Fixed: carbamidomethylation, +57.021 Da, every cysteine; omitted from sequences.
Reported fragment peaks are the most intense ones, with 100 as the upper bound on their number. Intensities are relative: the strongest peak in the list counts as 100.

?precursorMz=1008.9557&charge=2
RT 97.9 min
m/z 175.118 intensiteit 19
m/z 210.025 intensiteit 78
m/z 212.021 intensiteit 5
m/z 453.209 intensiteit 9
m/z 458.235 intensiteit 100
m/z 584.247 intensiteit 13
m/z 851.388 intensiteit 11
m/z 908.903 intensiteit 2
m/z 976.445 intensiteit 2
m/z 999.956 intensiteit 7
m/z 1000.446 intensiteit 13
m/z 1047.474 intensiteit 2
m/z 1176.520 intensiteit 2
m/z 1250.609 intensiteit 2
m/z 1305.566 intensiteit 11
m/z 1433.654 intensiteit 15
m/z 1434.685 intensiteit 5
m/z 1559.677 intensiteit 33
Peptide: TVDHMKEEAANFADPADR
Confidence: firm
Could also be: none
PTMs: none; Molecular formula: C84H129N25O31S; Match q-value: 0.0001; Protein match: RNA polymerase-binding transcription factor DksA (dksA, Q88DX5); Neutral mass: 2015.897 Da
Peak identities:
y1 +R 175.118
y4 +PAD 458.235
y9 976.445
y10 +A 1047.474
y11 +E 1176.520
y12 +E 1305.566
y13 +K 1433.654
y15++ +HM 851.388
y16++ +D 908.903
b4 453.209
b5 +M 584.247
b14 1559.677
precursor-H2O++ 999.956
precursor-NH3++ 1000.446

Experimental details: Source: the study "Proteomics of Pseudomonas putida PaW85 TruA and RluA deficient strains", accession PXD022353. Sampled organism(s): Pseudomonas putida KT2440. Proteins were digested with trypsin. The spectra were recorded on LTQ Orbitrap XL.